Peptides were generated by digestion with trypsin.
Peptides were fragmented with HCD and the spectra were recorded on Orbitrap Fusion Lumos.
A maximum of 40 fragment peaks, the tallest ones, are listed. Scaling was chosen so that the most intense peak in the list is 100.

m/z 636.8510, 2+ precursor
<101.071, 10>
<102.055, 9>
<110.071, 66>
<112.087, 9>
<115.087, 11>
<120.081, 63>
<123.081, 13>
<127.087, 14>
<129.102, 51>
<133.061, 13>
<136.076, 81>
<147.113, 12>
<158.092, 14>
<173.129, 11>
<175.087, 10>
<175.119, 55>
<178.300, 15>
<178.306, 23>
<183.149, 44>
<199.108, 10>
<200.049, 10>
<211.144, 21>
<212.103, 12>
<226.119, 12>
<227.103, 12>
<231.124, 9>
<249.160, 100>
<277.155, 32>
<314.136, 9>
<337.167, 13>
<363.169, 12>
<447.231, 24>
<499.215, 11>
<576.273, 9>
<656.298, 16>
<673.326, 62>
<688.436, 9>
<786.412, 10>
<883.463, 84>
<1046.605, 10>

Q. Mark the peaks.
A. 102.055 (immonium E), 112.087 (immonium R-NH3), 136.076 (immonium Y), 158.092 (y1-NH3), 175.119 (y1), 183.149 (int IP-CO), 199.108 (int PE-CO), 211.144 (int IP), 227.103 (int PE), 249.160 (a2), 277.155 (b2), 314.136 (int PES), 337.167 (y6++), 447.231 (y4), 499.215 (int PESNA), 576.273 (y5), 656.298 (y6-NH3), 673.326 (y6), 786.412 (y7), 883.463 (y8)

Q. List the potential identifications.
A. IYIPLPESNAR
Confidence: very strong, 99%
Competing matches: none

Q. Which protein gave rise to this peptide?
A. vesicle-fusing ATPase (O3P69_018803, A0AAW0STN2), residues 295 to 305.

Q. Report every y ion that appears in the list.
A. y1, y4, y5, y6, y7 and y8.